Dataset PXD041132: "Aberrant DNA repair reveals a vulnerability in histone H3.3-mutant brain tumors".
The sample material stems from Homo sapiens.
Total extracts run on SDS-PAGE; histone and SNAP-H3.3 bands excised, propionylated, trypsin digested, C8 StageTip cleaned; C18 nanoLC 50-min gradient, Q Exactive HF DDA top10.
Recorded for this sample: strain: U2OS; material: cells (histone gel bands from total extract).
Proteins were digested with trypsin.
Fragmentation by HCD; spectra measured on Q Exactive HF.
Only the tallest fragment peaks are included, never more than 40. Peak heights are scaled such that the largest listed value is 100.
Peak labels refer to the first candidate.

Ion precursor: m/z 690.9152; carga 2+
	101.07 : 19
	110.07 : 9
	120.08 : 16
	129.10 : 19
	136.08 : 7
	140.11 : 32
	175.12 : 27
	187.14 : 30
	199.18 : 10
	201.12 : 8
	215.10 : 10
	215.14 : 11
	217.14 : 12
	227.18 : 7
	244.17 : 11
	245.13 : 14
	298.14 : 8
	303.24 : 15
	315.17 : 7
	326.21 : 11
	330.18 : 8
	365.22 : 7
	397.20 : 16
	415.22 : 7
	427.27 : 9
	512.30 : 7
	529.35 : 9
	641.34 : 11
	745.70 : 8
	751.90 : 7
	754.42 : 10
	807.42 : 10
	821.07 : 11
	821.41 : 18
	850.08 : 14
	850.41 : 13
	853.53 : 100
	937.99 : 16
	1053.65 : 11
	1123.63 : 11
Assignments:
- 175.12: y1
- 215.10: b2
- 415.22: b4
- 427.27: y7^2
- 529.35: y4
- 853.53: y7
- 1053.65: y9
Suggested sequence: VDLSLPNIGIK[Propionyl]R
Posterior probability: 0.90
Mods: propionylation on K11
Chemical formula: C62H109N17O18
Calculated mass: 1379.8136 Da
Intensity explained: 30%
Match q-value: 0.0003
From protein: Mevalonate kinase (MVK, Q03426)
Location: 49-60
Order not fixed by the main ion series: V1-D2, P6-I8, G9-K11